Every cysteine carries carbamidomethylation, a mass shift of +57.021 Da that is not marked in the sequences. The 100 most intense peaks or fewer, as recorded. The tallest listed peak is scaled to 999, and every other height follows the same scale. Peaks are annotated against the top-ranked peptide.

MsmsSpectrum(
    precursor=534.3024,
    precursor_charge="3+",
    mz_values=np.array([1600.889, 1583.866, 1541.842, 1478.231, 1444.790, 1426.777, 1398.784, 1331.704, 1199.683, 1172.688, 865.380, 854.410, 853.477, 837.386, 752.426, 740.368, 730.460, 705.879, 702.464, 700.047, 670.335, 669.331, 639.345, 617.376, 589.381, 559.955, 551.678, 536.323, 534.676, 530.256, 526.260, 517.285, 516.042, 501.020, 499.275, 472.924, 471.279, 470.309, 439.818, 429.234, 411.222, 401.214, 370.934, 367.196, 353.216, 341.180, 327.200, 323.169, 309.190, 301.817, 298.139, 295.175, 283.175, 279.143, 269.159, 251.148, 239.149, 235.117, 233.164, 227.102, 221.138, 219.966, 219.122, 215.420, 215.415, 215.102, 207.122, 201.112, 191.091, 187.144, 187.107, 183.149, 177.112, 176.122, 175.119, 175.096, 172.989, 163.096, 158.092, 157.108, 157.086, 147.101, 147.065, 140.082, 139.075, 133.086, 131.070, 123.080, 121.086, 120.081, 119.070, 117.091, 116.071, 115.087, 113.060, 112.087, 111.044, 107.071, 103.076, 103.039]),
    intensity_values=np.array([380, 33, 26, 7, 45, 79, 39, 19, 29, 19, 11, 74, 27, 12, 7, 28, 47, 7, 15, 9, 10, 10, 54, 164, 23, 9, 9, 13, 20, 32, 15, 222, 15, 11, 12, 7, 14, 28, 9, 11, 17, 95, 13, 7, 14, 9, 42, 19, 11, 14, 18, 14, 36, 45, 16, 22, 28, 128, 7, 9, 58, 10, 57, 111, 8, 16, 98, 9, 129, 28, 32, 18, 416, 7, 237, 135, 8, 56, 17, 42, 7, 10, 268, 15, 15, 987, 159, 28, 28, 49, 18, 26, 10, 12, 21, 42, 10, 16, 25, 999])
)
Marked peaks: imm(R-NH3) 112.087; imm(F) 120.081; y1-H2O+ 157.108; y1-NH3+ 158.092; y1+ 175.119; y1+ iso1 176.122; y3++ 201.112; b5++ 309.190; y3+ 401.214; b4+ 470.309; y4+ 530.256; b9++ 536.323; a5+ 589.381; b5+ 617.376; y5-NH3+ 669.331; a6+ 702.464; b6+ 730.460; y6-NH3+ 740.368; y7-NH3+ 854.410; y11+ 1331.704; a12+ 1398.784; b12+ 1426.777; y12+ 1444.790; precursor+ 1600.889
First choice: RLLSFINAREPER (almost certain)
Chemical formula: C70H117N23O20 | Monoisotopic mass: 1599.8845 Da | Precursor error: +0.5 ppm | Intensity explained: 23% | Cleavages seen: 8 of 12 | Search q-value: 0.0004 | Observed mass: 1599.885 Da

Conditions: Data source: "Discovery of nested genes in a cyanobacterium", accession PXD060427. Source organism: Synechocystis sp. PCC 6803. Conditions of this sample: strain: PCC 6803; material: cells; genotype: wild type with plasmid pVZ322S expressing Chr1_116115-3xFLAG; treatment: bait: Chr1_116115-3xFLAG; time: 24 h after rhamnose induction; medium: CD medium (high-density cultivation); extract: anti-FLAG co-immunoprecipitation eluate. The proteins were cleaved with trypsin. Instrument used: Q Exactive HF. The peak lists were processed by MaxQuant, which moves fragments of known charge to their 1+ m/z.